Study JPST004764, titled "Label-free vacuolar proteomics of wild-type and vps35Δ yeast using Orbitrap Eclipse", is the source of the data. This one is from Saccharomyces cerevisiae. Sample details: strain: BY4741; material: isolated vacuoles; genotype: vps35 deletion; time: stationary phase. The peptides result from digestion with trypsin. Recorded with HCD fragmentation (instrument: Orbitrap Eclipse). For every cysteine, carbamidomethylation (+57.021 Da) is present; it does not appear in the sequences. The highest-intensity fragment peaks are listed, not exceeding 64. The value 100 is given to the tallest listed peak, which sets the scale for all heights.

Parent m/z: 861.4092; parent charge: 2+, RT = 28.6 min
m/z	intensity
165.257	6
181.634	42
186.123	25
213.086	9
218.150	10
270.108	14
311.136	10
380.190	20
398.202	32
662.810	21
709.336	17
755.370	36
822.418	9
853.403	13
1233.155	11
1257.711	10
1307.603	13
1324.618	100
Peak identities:
218.150	y2+ +AK
1324.618	y12+
662.810	y12++
755.370	y14++ +GK
213.086	b2+ +PD
270.108	b3+ +G
398.202	b4+ +K
1307.603	y12-NH3+
380.190	b4-H2O+
186.123	int. GK
Proposed peptide: PDGKPENQFAFSGEAK - 85%; else something else - 15%
Mass error: -1.1 ppm; Bonds covered: 4 of 15; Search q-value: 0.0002; Protein: Inorganic pyrophosphatase (IPP1, P00817); Protein positions: 196-211; Neutral mass: 1720.804 Da; Order not shown by the fragments: P1-D2, P5-E14, A15-K16